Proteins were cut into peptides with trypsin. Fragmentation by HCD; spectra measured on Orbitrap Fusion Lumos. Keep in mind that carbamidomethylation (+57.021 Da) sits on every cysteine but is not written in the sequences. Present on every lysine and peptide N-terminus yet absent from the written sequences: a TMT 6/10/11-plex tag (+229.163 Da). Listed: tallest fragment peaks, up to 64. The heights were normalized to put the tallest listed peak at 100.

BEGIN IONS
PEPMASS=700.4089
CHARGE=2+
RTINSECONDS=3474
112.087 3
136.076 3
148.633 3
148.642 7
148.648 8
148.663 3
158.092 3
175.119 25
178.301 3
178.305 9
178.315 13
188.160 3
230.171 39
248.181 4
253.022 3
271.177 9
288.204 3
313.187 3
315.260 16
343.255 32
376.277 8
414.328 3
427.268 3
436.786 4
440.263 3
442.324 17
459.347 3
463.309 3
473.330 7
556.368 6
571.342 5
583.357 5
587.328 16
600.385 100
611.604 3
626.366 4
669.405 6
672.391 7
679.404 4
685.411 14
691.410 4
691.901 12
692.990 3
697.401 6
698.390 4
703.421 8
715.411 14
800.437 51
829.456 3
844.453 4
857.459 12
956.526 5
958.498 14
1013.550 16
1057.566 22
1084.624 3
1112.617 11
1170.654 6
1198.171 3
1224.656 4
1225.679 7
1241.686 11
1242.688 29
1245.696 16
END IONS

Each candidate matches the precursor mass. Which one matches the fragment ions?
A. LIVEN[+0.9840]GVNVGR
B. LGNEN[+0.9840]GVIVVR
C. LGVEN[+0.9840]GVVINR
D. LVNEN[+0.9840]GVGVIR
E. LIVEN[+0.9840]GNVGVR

(D)
Matched fragment ions of the b and y series: 4 for A, 4 for B, 6 for C, 16 for D and 4 for E.

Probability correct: 99%
Matched peaks: 112.087 (imm. R-17); 158.092 (y1-17); 175.119 (y1); 230.171 (whole tag); 271.177 (y2-17); 288.204 (y2); 313.187 (internal-GVGV); 315.260 (a1); 343.255 (b1); 414.328 (a2); 427.268 (y4-17); 442.324 (b2); 556.368 (b3); 583.357 (y6-17); 600.385 (y6); 685.411 (b4); 691.410 (p-18^2); 691.901 (p-17^2); 698.390 (y7-17); 715.411 (y7); 800.437 (b5); 844.453 (y8); 857.459 (b6); 956.526 (b7); 958.498 (y9); 1013.550 (b8); 1057.566 (y10); 1084.624 (a9); 1112.617 (b9)